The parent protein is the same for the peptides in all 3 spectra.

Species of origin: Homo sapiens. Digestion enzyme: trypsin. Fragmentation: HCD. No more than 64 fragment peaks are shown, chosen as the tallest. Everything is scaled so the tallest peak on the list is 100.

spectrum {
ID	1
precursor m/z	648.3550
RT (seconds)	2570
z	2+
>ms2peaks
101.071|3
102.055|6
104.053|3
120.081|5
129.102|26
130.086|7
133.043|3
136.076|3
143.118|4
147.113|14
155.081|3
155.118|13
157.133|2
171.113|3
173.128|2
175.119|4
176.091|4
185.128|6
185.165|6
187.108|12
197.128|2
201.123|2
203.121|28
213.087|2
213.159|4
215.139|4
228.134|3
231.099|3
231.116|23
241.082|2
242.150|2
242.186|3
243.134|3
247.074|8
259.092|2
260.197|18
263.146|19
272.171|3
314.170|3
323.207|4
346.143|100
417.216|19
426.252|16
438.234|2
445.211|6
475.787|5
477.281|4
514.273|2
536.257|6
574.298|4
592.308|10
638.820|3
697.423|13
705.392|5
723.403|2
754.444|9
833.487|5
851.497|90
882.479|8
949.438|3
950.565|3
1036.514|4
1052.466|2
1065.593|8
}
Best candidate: VMDVPGPPKDLK
Estimated probability: 0.99
Alternatives: none in contention
Identified fragments:
147.11 → y1+
260.20 → y2+
697.42 → y6+
754.44 → y7+
851.50 → y8+
426.25 → y8++
950.57 → y9+
475.79 → y9++
1065.59 → y10+
231.12 → b2+
346.14 → b3+
445.21 → b4+
1036.51 → b10+
129.10 → y1-H2O+
130.09 → y1-NH3+
242.19 → y2-H2O+
833.49 → y8-H2O+
203.12 → a2+
417.22 → a4+
155.08 → int. PG
197.13 → int. VP
247.07 → int. MD
323.21 → int. PPK
438.23 → int. PPKD
477.28 → int. PGPPK
592.31 → int. PGPPKD
104.05 → immonium M

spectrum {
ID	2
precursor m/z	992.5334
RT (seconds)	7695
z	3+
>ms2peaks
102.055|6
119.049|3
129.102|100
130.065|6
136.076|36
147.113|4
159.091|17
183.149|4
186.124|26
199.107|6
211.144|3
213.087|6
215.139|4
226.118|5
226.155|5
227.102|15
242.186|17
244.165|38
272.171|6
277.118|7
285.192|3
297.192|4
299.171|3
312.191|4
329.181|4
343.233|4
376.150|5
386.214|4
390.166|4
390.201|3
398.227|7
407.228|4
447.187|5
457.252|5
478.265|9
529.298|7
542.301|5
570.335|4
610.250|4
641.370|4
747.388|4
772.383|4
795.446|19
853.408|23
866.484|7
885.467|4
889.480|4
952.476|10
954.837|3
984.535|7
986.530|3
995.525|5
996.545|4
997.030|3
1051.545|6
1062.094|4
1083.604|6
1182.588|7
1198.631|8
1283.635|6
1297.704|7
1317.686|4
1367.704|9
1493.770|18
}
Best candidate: IKTADQDLVVDVGKPLTMVVPYDAYPK
Estimated probability: 0.99
Alternatives: none in contention
Identified fragments:
147.11 → y1+
244.17 → y2+
407.23 → y3+
478.27 → y4+
853.41 → y7+
952.48 → y8+
1051.55 → y9+
1182.59 → y10+
1283.64 → y11+
1493.77 → y13+
747.39 → y13++
889.48 → y16++
1367.70 → y25++
954.84 → y26+++
242.19 → b2+
343.23 → b3+
529.30 → b5+
329.18 → b6++
772.38 → b7+
885.47 → b8+
984.54 → b9+
1083.60 → b10+
542.30 → b10++
1198.63 → b11+
1297.70 → b12+
1062.09 → b20++
129.10 → y1-H2O+
226.16 → y2-H2O+
390.20 → y3-NH3+
986.53 → prec-H2O+++
183.15 → int. PL-CO
186.12 → int. GK
211.14 → int. PL
215.14 → int. LT
285.19 → int. VGK
312.19 → int. PLT
376.15 → int. PYD
447.19 → int. PYDA
610.25 → int. PYDAY
641.37 → int. PLTMVV
136.08 → immonium Y

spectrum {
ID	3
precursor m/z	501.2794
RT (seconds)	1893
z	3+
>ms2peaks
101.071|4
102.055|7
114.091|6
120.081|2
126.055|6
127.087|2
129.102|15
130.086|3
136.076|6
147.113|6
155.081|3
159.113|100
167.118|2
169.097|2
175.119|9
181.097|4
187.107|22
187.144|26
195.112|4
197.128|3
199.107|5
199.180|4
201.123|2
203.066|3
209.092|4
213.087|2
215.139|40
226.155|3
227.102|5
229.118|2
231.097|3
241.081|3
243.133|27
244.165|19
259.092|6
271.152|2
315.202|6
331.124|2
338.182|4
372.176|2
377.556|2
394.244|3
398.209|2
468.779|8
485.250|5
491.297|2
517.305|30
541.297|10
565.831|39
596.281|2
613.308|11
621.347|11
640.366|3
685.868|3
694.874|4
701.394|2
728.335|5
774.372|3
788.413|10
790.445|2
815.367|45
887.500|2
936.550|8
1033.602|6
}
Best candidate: IEEPPPAKVPEAPK
Estimated probability: 0.99
Alternatives: none in contention
Identified fragments:
147.11 → y1+
244.17 → y2+
315.20 → y3+
541.30 → y5+
271.15 → y5++
640.37 → y6+
936.55 → y9+
468.78 → y9++
1033.60 → y10+
517.31 → y10++
565.83 → y11++
377.56 → y11+++
694.87 → y13++
243.13 → b2+
372.18 → b3+
129.10 → y1-H2O+
130.09 → y1-NH3+
226.16 → y2-H2O+
621.35 → y12-H2O++
685.87 → y13-H2O++
215.14 → a2+
394.24 → int. PPAK
491.30 → int. PPPAK
102.06 → immonium E
Probably mixed in: SVSDQFYR, 2+, precursor 501.24. Ions: y1+ 175.12, b2+ 187.11, y2+ 338.18, y3+ 485.25, y4+ 613.31, y5+ 728.34, y6+ 815.37

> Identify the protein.
Titin (TTN, Q8WZ42).